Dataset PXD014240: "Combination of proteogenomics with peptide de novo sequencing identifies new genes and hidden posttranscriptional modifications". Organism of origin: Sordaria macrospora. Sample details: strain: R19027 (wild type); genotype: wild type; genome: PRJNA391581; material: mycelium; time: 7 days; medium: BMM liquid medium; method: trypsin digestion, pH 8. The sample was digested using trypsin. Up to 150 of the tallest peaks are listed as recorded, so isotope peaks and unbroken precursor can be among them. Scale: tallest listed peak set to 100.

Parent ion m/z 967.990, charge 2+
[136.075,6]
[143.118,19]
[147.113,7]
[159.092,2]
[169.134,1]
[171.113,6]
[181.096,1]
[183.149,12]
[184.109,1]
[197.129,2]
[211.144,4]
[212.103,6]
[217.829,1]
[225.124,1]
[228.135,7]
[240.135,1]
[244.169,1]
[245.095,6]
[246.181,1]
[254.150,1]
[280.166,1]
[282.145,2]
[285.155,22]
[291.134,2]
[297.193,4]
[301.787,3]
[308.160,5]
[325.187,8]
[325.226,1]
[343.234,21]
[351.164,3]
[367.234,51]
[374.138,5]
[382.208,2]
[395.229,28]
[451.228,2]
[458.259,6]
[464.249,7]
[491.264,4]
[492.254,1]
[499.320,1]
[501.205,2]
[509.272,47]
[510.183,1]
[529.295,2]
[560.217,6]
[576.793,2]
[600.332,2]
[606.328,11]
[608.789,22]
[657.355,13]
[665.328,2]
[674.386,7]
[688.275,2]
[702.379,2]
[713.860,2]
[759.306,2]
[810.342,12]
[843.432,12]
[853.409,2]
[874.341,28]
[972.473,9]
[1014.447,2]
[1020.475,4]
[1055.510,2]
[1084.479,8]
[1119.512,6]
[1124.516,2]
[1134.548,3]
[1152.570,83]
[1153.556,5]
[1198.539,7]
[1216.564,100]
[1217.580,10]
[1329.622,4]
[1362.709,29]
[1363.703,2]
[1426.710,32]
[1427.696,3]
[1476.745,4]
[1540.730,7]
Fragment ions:
147.113,y_1+
246.181,y_2+
343.234,y_3+
458.259,y_4+
529.295,y_5+
600.332,y_6+
657.355,y_7+
843.432,y_8+
972.473,y_9+
1119.512,y_10+
1216.564,y_11+
608.789,y_11++
665.328,y_12++
1426.710,y_13+
713.860,y_13++
1540.730,y_14+
225.124,b_2+
282.145,b_3+
395.229,b_4+
509.272,b_5+
606.328,b_6+
325.226,y_3-H2O+
1055.510,y_10-CH4SO+
1152.570,y_11-CH4SO+
1198.539,y_11-H2O+
1362.709,y_13-CH4SO+
1476.745,y_14-CH4SO+
491.264,b_5-H2O+
492.254,b_5-NH3+
702.379,b_7-NH3+
197.129,a_2+
254.150,a_3+
367.234,a_4+
143.118,IG-CO internal
171.113,IG internal
183.149,PL-CO internal
184.109,NP-CO internal
211.144,PL internal
212.103,NP internal
228.135,IN internal
245.095,PM(ox) internal
285.155,GIN internal
325.187,INP internal
374.138,PM(ox)E internal
382.208,GINP internal
560.217,PM(ox)EW internal
688.275,PM(ox)EWGA internal
159.092,immonium W
1363.703,y_13-CH4SO+ 13C
Candidates, best first:
  (pyro)-QIGINPLPM(ox)EWGAADPVK 99%
Share of listed intensity explained: 82% | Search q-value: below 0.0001 | Protein: GTP cyclohydrolase II (SMACR_07018, A0A8S8ZCW7) | Protein positions: 104-121 | Order not fixed by the main ion series: Q1-I2